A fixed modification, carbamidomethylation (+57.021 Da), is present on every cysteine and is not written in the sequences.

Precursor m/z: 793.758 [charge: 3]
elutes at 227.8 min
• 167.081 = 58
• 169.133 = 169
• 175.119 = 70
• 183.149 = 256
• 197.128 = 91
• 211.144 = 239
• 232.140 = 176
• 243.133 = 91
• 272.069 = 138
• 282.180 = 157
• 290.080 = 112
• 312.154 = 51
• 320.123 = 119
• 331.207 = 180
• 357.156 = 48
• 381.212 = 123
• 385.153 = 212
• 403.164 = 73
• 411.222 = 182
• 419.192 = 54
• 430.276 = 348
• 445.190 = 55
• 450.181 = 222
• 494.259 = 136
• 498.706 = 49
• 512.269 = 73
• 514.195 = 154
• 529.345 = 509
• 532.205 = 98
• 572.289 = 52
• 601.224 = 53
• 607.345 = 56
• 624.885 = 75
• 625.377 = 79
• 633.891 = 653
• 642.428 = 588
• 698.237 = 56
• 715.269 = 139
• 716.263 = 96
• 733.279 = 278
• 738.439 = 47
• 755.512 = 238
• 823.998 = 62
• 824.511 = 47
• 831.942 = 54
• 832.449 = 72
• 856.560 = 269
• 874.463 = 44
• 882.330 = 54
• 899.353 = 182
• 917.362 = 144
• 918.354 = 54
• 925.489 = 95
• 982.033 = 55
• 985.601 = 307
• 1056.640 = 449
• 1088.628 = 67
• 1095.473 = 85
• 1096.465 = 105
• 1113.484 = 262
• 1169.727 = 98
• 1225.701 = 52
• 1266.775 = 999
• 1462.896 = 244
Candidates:
* ECLESNPSPVPLAETLLVVVGR: 99%
Intensity explained: 84%
Bonds covered: 17 of 21
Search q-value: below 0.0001
Measured neutral mass: 2378.252 Da
Labelled peaks:
• 167.081 = 58 ?
• 169.133 = 169 internal-PV-CO
• 175.119 = 70 y1+
• 183.149 = 256 internal-PL-CO
• 197.128 = 91 internal-PV
• 211.144 = 239 internal-PL
• 232.140 = 176 y2+
• 243.133 = 91 internal-LE
• 272.069 = 138 b2-H2O+
• 282.180 = 157 internal-PLA
• 290.080 = 112 b2+
• 312.154 = 51 ?
• 320.123 = 119 ?
• 331.207 = 180 y3+
• 357.156 = 48 ?
• 381.212 = 123 internal-PSPV
• 385.153 = 212 b3-H2O+
• 403.164 = 73 b3+
• 411.222 = 182 internal-PLAE
• 419.192 = 54 ?
• 430.276 = 348 y4+
• 445.190 = 55 ?
• 450.181 = 222 ?
• 494.259 = 136 ?
• 498.706 = 49 ?
• 512.269 = 73 internal-PLAET
• 514.195 = 154 b4-H2O+
• 529.345 = 509 y5+
• 532.205 = 98 b4+
• 572.289 = 52 ?
• 601.224 = 53 b5-H2O+
• 607.345 = 56 internal-PVPLAE
• 624.885 = 75 y12-H2O++
• 625.377 = 79 y12-NH3++
• 633.891 = 653 y12++
• 642.428 = 588 y6+
• 698.237 = 56 ?
• 715.269 = 139 b6-H2O+
• 716.263 = 96 ?
• 733.279 = 278 b6+
• 738.439 = 47 ?
• 755.512 = 238 y7+
• 823.998 = 62 y16++
• 824.511 = 47 ?
• 831.942 = 54 ?
• 832.449 = 72 ?
• 856.560 = 269 y8+
• 874.463 = 44 ?
• 882.330 = 54 ?
• 899.353 = 182 b8-H2O+
• 917.362 = 144 b8+
• 918.354 = 54 ?
• 925.489 = 95 ?
• 982.033 = 55 ?
• 985.601 = 307 y9+
• 1056.640 = 449 y10+
• 1088.628 = 67 ?
• 1095.473 = 85 b10-H2O+
• 1096.465 = 105 b10-NH3+
• 1113.484 = 262 b10+
• 1169.727 = 98 y11+
• 1225.701 = 52 ?
• 1266.775 = 999 y12+
• 1462.896 = 244 y14+

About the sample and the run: The sample: organism: Synechococcus; treatment: uninfected. Digestion: trypsin. Acquired on Q Exactive with HCD.